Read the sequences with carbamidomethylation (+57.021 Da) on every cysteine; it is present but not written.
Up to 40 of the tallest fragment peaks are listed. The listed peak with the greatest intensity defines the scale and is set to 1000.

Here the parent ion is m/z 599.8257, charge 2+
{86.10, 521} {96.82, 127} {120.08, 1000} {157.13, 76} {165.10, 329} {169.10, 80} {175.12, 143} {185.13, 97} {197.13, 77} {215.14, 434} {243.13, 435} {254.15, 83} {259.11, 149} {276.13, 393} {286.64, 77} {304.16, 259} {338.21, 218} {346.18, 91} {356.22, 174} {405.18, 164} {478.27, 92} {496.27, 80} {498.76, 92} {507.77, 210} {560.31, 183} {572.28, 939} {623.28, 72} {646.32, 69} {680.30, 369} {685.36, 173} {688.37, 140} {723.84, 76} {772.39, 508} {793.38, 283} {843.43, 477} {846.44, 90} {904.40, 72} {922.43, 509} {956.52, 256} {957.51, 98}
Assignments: imm(L/I) at 86.10 | internal-LA-CO at 157.13 | y(1) at 175.12 | internal-LA at 185.13 | a(2) at 215.14 | b(2) at 243.13 | y(5) 2+ at 286.64 | b(3)-H2O at 338.21 | y(3) at 346.18 | b(3) at 356.22 | b(5)-H2O at 496.27 | y(5) at 572.28 | y(6) at 685.36 | y(7) at 772.39 | y(8) at 843.43 | y(9) at 956.52
Candidates:
* ELLASLPEGNR (secure)
Formula: C51H87N15O18 | Calculated mass: 1197.6354 Da | Matched intensity: 48% | Backbone bonds with an ion: 7 of 10 | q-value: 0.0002 | Neutral mass: 1197.637 Da | Order not fixed by the main ion series: E1-L2, P7-E8, G9-N10

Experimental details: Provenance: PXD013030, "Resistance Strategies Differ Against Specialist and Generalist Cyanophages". Experimental condition: organism: Synechococcus; treatment: uninfected. The peptides come from proteins digested with trypsin. Mass spectrometer Q Exactive, fragmentation HCD.